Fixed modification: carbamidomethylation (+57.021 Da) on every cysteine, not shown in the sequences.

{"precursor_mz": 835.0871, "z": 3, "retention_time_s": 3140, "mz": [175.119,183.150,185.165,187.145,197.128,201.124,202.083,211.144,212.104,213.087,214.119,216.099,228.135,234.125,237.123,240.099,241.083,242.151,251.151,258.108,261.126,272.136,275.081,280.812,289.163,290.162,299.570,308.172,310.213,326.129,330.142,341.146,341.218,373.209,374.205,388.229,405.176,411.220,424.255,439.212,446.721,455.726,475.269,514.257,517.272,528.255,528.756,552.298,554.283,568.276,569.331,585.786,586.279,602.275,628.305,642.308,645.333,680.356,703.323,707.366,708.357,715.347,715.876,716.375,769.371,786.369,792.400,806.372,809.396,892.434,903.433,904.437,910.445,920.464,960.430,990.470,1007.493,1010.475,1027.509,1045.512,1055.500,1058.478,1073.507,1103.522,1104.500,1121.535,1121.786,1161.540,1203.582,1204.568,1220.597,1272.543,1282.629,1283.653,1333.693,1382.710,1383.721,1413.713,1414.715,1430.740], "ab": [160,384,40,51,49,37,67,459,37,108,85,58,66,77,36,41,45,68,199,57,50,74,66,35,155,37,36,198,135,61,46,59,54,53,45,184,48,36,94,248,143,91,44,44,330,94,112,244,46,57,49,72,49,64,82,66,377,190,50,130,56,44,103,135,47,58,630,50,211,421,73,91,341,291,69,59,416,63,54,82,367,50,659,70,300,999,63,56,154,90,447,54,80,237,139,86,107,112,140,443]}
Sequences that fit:
* LHGMIQETYPLVNSQFQEVNR	0.99
Chemical formula: C110H171N31O34S; Calculated monoisotopic mass: 2502.2325 Da; Intensity explained: 84%; Bond coverage: 19 of 20; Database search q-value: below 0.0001
Labelled peaks:
175.119  y1
183.150  internal-PL-CO
202.083  internal-NS
211.144  internal-PL
214.119  internal-VN
216.099  internal-SQ
240.099  internal-QE-H2O
242.151  internal-IQ
251.151  b2
258.108  internal-QE
261.126  internal-YP
272.136  y2-NH3
289.163  y2
290.162  b3-H2O
308.172  b3
310.213  internal-PLV
326.129  internal-HGM
330.142  internal-NSQ
374.205  internal-YPL
388.229  y3
405.176  internal-FQE
411.220  a4
424.255  internal-PLVN
439.212  b4
446.721  b8-H2O^2
455.726  b8^2
517.272  y4
528.255  b9-H2O^2
528.756  b9-H2O^2 isotope
552.298  b5
585.786  b10^2
628.305  y5-NH3
645.333  y5
680.356  b6
707.366  y12-NH3^2
715.876  y12^2
716.375  y12^2 isotope
792.400  y6
809.396  b7
892.434  b8-H2O
903.433  y7-NH3
910.445  b8
920.464  y7
990.470  y8-NH3
1007.493  y8
1045.512  a9
1055.500  b9-H2O
1073.507  b9
1103.522  y9-H2O
1104.500  y9-NH3
1121.535  y9
1203.582  y10-NH3
1220.597  y10
1283.653  b11
1333.693  y11
1382.710  b12
1383.721  b12 isotope
1413.713  y12-NH3
1414.715  y12-NH3 isotope
1430.740  y12

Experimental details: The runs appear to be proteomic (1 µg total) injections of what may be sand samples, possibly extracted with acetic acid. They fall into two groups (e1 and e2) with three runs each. The peptides come from proteins digested with trypsin. Precursor fragmentation: HCD.